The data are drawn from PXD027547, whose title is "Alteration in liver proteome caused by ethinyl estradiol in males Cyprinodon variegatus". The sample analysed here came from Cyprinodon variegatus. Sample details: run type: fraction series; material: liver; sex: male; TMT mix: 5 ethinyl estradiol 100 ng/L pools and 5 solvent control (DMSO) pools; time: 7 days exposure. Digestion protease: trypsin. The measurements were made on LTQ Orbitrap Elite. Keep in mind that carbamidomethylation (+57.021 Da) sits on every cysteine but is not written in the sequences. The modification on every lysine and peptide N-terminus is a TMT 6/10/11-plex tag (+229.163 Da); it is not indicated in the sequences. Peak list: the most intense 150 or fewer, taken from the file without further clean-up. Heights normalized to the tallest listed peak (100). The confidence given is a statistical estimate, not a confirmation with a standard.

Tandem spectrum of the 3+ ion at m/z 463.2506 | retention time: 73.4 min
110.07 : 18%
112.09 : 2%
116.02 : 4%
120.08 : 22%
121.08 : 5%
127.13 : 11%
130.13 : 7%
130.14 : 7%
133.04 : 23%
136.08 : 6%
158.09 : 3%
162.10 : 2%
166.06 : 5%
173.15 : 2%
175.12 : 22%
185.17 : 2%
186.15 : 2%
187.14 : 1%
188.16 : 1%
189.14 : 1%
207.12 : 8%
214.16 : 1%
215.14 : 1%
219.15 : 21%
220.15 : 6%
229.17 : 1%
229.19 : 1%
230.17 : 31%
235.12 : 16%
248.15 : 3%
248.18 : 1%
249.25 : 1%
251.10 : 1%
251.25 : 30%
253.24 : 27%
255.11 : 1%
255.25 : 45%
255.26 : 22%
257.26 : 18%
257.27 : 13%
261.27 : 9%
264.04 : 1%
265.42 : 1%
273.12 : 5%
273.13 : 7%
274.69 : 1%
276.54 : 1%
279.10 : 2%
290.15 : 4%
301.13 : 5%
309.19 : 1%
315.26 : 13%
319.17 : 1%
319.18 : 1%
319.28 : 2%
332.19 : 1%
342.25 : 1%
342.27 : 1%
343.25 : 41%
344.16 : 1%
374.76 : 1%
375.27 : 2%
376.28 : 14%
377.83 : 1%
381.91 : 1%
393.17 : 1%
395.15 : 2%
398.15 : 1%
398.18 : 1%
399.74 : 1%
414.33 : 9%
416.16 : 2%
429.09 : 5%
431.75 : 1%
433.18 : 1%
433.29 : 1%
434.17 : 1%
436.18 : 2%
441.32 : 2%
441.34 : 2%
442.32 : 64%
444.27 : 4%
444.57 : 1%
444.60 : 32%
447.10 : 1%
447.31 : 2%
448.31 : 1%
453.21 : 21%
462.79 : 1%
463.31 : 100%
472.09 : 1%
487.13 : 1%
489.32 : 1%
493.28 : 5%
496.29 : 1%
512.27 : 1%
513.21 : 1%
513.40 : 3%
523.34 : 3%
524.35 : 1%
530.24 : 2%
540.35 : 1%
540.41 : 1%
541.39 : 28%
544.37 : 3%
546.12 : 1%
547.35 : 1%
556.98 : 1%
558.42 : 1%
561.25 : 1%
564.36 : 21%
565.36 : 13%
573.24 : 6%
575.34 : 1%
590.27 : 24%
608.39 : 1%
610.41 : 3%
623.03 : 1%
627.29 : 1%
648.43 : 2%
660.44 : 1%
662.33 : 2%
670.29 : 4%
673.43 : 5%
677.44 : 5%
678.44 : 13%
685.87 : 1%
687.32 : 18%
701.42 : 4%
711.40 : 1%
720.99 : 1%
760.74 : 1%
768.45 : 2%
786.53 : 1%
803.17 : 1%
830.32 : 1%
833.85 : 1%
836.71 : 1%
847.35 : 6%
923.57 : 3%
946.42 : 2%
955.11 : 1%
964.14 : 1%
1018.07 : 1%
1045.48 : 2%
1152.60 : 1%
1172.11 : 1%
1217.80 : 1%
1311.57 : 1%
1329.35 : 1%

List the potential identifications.
LVVCPHYDR, high

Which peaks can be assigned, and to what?
- 175.12: y1 +R
- 290.15: y2 +D
- 453.21: y3 +Y
- 590.27: y4 +H
- 687.32: y5 +P
- 344.16: y5^2
- 847.35: y6 +C
- 946.42: y7 +V
- 1045.48: y8 +V
- 343.25: b1 +L
- 442.32: b2 +V
- 541.39: b3 +V
- 701.42: b4 +C
- 158.09: y1-NH3
- 273.12: y2-NH3
- 436.18: y3-NH3
- 573.24: y4-NH3
- 670.29: y5-NH3
- 830.32: y6-NH3
- 315.26: a1
- 414.33: a2
- 513.40: a3
- 673.43: a4
- 395.15: int(CPH)
- 398.18: int(PHY)
- 416.16: int(HYD)
- 513.21: int(PHYD)
- 110.07: imm(H)
- 112.09: imm(R-NH3)
- 133.04: imm(C(cam))
- 136.08: imm(Y)
- 230.17: intact tag
- 127.13: reporter ion
- 130.13: reporter ion
- 130.14: reporter ion

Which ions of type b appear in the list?
b1, b2, b3 and b4.

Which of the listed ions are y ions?
y1, y2, y3, y4, y5, y6, y7 and y8.

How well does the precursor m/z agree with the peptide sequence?
The m/z should be 463.2500 in theory, so the error is +1.3 ppm.

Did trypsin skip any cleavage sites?
No site was missed.